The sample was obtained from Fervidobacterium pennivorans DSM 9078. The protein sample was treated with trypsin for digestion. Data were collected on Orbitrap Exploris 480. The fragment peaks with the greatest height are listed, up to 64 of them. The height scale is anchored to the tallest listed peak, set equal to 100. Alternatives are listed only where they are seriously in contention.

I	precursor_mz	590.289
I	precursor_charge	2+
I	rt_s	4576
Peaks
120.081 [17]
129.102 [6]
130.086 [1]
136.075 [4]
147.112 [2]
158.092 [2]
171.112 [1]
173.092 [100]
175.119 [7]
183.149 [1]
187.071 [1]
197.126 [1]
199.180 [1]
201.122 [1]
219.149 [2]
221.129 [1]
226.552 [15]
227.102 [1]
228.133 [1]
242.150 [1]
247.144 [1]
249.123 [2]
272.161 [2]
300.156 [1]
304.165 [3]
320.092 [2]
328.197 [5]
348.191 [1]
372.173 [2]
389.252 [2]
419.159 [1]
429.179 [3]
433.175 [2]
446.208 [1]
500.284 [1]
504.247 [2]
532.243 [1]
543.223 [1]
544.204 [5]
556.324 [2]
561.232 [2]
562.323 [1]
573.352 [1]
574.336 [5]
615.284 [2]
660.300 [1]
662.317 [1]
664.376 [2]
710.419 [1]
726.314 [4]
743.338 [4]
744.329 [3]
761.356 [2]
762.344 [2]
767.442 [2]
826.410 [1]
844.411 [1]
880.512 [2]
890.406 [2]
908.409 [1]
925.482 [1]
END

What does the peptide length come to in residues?
11 residues long.

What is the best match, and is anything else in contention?
QLGM[+15.9949]DVTFVPG
Probability: 99%

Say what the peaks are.
173.09 [y2], 120.08 [imm F], 544.20 [b5-NH3], 743.34 [b7-H2O], 744.33 [b7-NH3], 429.18 [b4-NH3], 219.15 [internal FV-CO], 890.41 [b8-H2O], 320.09 [internal GM[+15.9949]D], 272.16 [y3], 249.12 [internal TF], 433.18 [internal LGM[+15.9949]D], 561.23 [b5], 761.36 [b7], 660.30 [b6], 419.16 [internal GM[+15.9949]DV], 171.11 [internal LG], 446.21 [b4], 543.22 [b5-H2O], 247.14 [internal FV], 908.41 [b8], 242.15 [b2], 348.19 [internal VTF], 201.12 [internal VT], 221.13 [internal TF-CO], 197.13 [internal VP]

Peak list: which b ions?
b2, b4, b5, b6, b7 and b8.

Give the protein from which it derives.
ABC-type dipeptide transport system, periplasmic component (Ferpe_1837, H9UEE5), residues 428 to 438.